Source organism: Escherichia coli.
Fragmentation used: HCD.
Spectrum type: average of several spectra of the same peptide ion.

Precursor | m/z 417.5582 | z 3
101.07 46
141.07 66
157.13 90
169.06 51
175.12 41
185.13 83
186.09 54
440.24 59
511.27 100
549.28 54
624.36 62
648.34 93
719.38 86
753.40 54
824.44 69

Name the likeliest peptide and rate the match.
ANQLAELAHQR (confident, 99%)

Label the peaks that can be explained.
175.12: y1; 440.24: y3; 511.27: y4; 624.36: y5; 753.40: y6; 824.44: y7; 186.09: b2; 169.06: b2-NH3; 157.13: int LA-CO; 185.13: int LA; 101.07: immonium Q

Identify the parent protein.
Methyl-accepting chemotaxis protein III (trg, P05704), residues 186 to 196.

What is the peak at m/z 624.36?
m/z 624.36, ion y5, the last 5 residues (LAHQR), charge 1+.

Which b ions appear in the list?
b2.

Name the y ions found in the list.
y1, y3, y4, y5, y6 and y7.